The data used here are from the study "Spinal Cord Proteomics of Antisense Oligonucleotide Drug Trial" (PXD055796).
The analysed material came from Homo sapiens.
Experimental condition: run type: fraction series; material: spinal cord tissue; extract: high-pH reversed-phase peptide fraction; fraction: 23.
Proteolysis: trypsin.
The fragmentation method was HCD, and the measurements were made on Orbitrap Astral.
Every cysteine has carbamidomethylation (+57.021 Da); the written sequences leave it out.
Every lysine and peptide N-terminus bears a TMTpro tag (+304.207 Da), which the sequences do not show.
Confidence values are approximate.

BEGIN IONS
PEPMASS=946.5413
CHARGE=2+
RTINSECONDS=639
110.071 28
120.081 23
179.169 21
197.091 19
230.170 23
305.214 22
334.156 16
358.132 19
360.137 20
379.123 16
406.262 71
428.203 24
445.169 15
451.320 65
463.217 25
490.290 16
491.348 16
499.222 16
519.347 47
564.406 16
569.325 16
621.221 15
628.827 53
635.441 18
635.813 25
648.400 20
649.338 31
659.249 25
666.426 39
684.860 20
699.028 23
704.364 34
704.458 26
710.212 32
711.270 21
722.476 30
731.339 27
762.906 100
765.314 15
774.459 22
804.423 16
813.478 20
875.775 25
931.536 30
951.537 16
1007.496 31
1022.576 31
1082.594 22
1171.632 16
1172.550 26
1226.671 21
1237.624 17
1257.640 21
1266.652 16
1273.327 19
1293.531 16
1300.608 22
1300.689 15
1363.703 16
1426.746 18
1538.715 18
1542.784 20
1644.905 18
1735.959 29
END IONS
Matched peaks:
- 406.26: b_1
- 451.32: y_1
- 519.35: b_2
- 666.43: b_3
- 1022.58: y_7
- 722.48: y_4
- 704.46: y_4-18
- 120.08: F immonium
- 305.21: tag ion
- 1257.64: b_9
- 1226.67: y_9
- 813.48: b_4
- 648.40: b_3-18
- 635.44: y_3
- 564.41: y_2
- 951.54: y_6
- 491.35: a_2
Possible identities:
1) TIFFGANDSALK	confident, 99%
Modifications: only the fixed ones; Elemental formula: C75[13C]14H140N16[15N]4O24; Precursor error: -1.1 ppm; Share of listed intensity explained: 31%; Backbone bonds with an ion: 10 of 11; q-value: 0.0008; Measured neutral mass: 1891.068 Da; Order taken from the database: N7-D8